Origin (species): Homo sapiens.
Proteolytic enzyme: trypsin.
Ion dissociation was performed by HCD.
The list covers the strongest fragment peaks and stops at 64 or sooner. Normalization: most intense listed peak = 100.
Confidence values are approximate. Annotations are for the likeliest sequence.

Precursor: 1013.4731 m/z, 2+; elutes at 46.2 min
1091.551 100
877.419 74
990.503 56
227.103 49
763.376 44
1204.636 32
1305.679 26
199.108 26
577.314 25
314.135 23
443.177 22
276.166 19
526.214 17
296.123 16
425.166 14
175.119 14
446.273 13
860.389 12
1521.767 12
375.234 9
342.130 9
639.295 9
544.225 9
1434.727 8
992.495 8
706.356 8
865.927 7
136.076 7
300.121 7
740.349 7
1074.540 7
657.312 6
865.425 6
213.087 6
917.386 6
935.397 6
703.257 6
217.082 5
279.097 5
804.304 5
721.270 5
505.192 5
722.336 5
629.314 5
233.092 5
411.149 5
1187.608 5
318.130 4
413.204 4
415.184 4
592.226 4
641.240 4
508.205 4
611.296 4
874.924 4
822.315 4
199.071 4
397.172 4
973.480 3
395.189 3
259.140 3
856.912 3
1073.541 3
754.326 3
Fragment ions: y1 +R (175.119); y2 +T (276.166); y3 +V (375.234); y4 +A (446.273); y5 +M (577.314); y6 +E (706.356); y7 +G (763.376); y8 +N (877.419); y9 +L (990.503); y10 +T (1091.551); y11 +L (1204.636); y12 +T (1305.679); y13 +E (1434.727); y14 +S (1521.767); b2 +YD (279.097); b4 +PE (505.192); b5 +S (592.226); b6 +E (721.270); b7 +T (822.315); b8 +L (935.397); y2-NH3 (259.140); y8-NH3 (860.389); y9-NH3 (973.480); y10-H2O (1073.541); y11-NH3 (1187.608); y16-H2O²⁺ (865.425); b6-H2O (703.257); b7-H2O (804.304); b8-H2O (917.386); int. ES-H2O (199.071); int. PE-CO (199.108); int. DP (213.087); int. ES (217.082); int. PE (227.103); int. PES-H2O (296.123); int. SET-H2O (300.121); int. PES (314.135); int. SET (318.130); int. DPE (342.130); int. PESE (443.177); int. PESET (544.225); int. PESETL (657.312); immonium Y (136.076); y16-H2O²⁺ M+1 (865.927)
Proposed sequence: YDPESETLTLNGEMAVTR
P(correct): 99%
PTMs: none; Formula: C85H136N22O33S; Calculated monoisotopic mass: 2024.9361 Da; Error: -2.2 ppm; Share of listed intensity explained: 86%; Bonds covered: 15 of 17; From protein: Thyroid hormone receptor beta (THRB, P10828); Organism: Homo sapiens; Order not fixed by the main ion series: Y1-D2, P3-E4